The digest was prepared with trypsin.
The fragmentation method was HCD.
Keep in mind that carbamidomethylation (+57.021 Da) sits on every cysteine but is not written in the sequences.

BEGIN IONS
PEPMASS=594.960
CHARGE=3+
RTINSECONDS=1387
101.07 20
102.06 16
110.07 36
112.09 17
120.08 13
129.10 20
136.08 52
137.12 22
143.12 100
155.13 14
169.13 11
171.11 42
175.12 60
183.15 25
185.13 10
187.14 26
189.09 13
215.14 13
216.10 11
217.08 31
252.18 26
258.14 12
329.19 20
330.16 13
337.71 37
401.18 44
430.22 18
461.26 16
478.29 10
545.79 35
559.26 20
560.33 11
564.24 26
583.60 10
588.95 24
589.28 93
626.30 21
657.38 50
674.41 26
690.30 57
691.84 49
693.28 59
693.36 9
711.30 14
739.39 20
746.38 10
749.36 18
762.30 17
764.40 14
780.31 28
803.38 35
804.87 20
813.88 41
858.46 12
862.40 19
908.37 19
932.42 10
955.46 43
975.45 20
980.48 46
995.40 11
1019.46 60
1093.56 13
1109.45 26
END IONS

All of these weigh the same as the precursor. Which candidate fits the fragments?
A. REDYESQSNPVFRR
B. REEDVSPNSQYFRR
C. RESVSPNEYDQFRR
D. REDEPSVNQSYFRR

Candidate A. Matched b and y fragment ions: 16 for A, 5 for B, 5 for C and 7 for D.

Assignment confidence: 0.90
Interpreted peaks: 101.07 (immonium Q), 102.06 (immonium E), 112.09 (immonium R-17), 120.08 (immonium F), 136.08 (immonium Y), 175.12 (y(1)), 189.09 (int. ES-28), 216.10 (int. SQ), 217.08 (int. ES), 329.19 (y(5)-17^2+), 337.71 (y(5)^2+), 401.18 (b(3)), 461.26 (y(3)-17), 478.29 (y(3)), 545.79 (y(9)^2+), 560.33 (y(4)-17), 564.24 (b(4)), 588.95 (p-18^3+), 589.28 (p-17^3+), 657.38 (y(5)-17), 674.41 (y(5)), 691.84 (y(11)^2+), 693.28 (b(5)), 749.36 (y(12)^2+), 762.30 (b(6)-18), 780.31 (b(6)), 804.87 (b(13)^2+), 813.88 (y(13)^2+), 858.46 (y(7)-17), 908.37 (b(7)), 995.40 (b(8)), 1109.45 (b(9))